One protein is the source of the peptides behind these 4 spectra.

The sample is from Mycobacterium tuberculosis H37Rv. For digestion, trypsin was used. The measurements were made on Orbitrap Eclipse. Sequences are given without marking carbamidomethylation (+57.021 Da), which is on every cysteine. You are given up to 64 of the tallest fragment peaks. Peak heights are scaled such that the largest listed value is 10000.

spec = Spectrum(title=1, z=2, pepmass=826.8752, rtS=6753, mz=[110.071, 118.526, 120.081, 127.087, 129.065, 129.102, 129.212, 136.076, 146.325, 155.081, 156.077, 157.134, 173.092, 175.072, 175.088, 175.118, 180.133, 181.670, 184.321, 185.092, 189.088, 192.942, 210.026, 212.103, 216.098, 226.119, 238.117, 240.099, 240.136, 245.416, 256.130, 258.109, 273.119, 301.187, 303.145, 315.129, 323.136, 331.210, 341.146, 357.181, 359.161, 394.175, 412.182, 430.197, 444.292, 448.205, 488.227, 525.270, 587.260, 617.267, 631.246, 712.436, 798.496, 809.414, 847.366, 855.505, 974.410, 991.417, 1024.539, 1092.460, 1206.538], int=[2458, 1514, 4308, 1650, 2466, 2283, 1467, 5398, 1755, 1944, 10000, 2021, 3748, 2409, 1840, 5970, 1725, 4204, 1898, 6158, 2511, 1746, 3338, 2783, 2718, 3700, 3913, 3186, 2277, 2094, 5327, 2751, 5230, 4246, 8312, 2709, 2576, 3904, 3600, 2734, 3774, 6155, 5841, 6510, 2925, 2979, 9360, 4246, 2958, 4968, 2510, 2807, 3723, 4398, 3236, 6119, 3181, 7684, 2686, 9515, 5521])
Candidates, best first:
- SSTTALTGSTEEGQFH (very strong)
Peak labels: [(110.071, "imm. H"), (120.081, "imm. F"), (156.077, "y(1)"), (175.072, "b(2)"), (258.109, "b(3)-H2O"), (303.145, "y(2)"), (315.129, "internal-EGQ"), (359.161, "b(4)-H2O"), (430.197, "b(5)-H2O"), (448.205, "b(5)"), (488.227, "y(4)"), (617.267, "y(5)"), (847.366, "y(7)"), (991.417, "y(9)"), (1092.460, "y(10)")]

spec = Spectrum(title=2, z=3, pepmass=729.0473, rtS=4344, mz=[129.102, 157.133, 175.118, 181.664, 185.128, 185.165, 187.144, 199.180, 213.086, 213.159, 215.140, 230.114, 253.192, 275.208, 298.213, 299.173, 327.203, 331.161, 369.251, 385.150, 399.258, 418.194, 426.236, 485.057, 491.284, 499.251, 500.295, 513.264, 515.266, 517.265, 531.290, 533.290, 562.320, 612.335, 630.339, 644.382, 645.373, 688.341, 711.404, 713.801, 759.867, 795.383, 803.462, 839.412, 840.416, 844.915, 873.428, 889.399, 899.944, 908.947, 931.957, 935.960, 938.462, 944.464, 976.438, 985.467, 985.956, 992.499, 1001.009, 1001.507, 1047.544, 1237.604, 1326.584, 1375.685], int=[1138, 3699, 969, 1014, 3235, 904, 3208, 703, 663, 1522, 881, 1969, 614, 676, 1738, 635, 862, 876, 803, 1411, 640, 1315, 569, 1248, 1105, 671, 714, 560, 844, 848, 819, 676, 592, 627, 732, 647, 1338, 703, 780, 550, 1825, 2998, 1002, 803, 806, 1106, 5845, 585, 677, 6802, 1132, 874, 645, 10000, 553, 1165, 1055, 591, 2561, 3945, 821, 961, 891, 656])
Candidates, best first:
- ALIAAGVAGSHW[Trp->Kynurenin]EDQLASEKK (strong)
Peak labels: [(129.102, "y(1)-H2O"), (157.133, "a(2)"), (185.128, "b(2)"), (275.208, "y(2)"), (298.213, "b(3)"), (299.173, "internal-AAGV"), (369.251, "b(4)"), (491.284, "y(4)"), (515.266, "y(9)-H2O++"), (562.320, "y(5)"), (759.867, "y(13)++"), (795.383, "y(14)++"), (803.462, "y(7)"), (839.412, "b(17)-NH3++"), (844.915, "y(15)++"), (873.428, "y(16)++"), (899.944, "y(17)-H2O++"), (908.947, "y(17)++"), (935.960, "y(18)-NH3++"), (944.464, "y(18)++"), (992.499, "y(19)-NH3++"), (1001.009, "y(19)++"), (1001.507, "y(19)++ iso1"), (1047.544, "y(9)"), (1237.604, "y(10)")]

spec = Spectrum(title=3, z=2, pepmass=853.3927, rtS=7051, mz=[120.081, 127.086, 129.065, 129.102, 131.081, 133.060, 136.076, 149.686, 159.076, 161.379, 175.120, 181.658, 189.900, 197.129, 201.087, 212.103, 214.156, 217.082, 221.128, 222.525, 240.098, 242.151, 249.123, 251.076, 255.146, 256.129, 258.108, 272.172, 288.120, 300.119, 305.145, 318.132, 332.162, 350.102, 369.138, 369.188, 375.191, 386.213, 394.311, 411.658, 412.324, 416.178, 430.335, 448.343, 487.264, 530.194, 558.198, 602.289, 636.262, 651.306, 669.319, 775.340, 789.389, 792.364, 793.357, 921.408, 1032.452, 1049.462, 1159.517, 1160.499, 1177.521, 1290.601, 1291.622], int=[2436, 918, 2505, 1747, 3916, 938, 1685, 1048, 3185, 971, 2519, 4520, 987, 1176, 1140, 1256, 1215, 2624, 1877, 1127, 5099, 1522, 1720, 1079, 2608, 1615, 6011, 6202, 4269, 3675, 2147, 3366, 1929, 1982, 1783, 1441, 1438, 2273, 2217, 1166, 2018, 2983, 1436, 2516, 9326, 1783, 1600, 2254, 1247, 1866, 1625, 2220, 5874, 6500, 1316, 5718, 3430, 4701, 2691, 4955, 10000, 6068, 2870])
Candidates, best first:
- SAEQIQQEW[Trp->Kynurenin]DTNPR (strong)
Peak labels: [(131.081, "a(2)"), (159.076, "b(2)"), (175.120, "y(1)"), (201.087, "internal-AE"), (212.103, "internal-NP"), (214.156, "internal-QI-CO"), (217.082, "internal-DT"), (240.098, "internal-EQ-H2O"), (242.151, "internal-QI"), (255.146, "y(2)-NH3"), (258.108, "internal-EQ"), (272.172, "y(2)"), (288.120, "b(3)"), (369.188, "y(3)-NH3"), (386.213, "y(3)"), (416.178, "b(4)"), (487.264, "y(4)"), (602.289, "y(5)"), (775.340, "y(6)-NH3"), (792.364, "y(6)"), (921.408, "y(7)"), (1032.452, "y(8)-NH3"), (1049.462, "y(8)"), (1159.517, "y(9)-H2O"), (1160.499, "y(9)-NH3"), (1177.521, "y(9)"), (1290.601, "y(10)")]

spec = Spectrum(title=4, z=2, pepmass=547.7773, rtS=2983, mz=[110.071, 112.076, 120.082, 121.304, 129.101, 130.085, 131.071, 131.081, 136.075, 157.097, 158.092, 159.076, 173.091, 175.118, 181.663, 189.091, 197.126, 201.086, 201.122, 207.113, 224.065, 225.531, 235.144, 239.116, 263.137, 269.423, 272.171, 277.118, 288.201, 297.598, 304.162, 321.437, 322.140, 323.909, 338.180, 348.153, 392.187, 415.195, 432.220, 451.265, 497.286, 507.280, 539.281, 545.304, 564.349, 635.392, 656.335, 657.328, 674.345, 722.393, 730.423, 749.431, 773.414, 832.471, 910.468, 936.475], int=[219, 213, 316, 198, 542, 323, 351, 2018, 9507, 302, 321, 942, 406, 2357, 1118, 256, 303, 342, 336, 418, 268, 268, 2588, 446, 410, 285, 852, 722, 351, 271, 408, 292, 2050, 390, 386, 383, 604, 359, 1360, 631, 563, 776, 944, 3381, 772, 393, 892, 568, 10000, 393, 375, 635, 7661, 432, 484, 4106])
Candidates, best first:
- SAYVELQER (very strong)
Peak labels: [(131.081, "a(2)"), (136.075, "imm. Y"), (158.092, "y(1)-NH3"), (159.076, "b(2)"), (175.118, "y(1)"), (235.144, "internal-YV-CO"), (263.137, "internal-YV"), (304.162, "y(2)"), (322.140, "b(3)"), (415.195, "y(3)-NH3"), (432.220, "y(3)"), (545.304, "y(4)"), (656.335, "y(5)-H2O"), (674.345, "y(5)"), (773.414, "y(6)"), (936.475, "y(7)")]

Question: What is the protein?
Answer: Isocitrate lyase (icl, P9WKK7).

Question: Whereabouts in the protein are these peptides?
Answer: SAEQIQQEWDTNPR (9-22), ALIAAGVAGSHWEDQLASEKK (170-190), SAYVELQER (371-379), SSTTALTGSTEEGQFH (413-428).

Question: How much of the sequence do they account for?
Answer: The peptides include 60 of the 428 residues of the protein (14%).